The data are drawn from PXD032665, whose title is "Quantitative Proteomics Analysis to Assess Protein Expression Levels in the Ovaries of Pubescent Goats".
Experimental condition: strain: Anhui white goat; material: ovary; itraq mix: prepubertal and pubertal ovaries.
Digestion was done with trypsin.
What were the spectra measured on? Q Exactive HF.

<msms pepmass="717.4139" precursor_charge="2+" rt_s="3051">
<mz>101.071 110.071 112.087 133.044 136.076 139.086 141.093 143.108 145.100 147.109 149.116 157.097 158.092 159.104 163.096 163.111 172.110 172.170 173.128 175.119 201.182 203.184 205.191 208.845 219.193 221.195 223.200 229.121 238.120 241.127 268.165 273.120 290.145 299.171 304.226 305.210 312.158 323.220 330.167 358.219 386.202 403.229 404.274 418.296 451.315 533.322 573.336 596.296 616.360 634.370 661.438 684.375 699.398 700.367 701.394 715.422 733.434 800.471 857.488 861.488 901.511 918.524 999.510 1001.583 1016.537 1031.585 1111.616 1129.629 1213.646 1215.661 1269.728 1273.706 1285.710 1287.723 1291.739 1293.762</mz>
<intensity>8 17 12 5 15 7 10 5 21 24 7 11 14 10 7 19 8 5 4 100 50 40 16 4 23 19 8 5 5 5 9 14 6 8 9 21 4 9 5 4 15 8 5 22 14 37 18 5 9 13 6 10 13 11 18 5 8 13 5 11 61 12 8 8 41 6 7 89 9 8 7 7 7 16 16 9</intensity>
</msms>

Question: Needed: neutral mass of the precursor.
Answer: 1432.813 Da, which is the difference m/z − 1.00728 multiplied by 2.

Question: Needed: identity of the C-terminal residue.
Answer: It is arginine (R).

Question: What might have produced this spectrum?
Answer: (+304.21)-LDTVQGILDR [secure]

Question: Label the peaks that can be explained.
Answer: 101.071 immonium Q; 112.087 immonium R-NH3; 158.092 y1-NH3; 175.119 y1; 273.120 y2-NH3; 290.145 y2; 299.171 internal-QGI; 305.210 tag ion; 386.202 y3-NH3; 403.229 y3; 418.296 b1; 533.322 b2; 573.336 y5; 616.360 b3-H2O; 634.370 b3; 701.394 y6; 715.422 b4-H2O; 733.434 b4; 901.511 y8; 918.524 b6; 999.510 y9-NH3; 1016.537 y9

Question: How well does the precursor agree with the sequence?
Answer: The calculated value is m/z 717.4169, and the resulting error is -4.2 ppm.

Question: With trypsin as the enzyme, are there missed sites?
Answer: The peptide contains none.

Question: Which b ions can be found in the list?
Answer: b1, b2, b3, b4 and b6.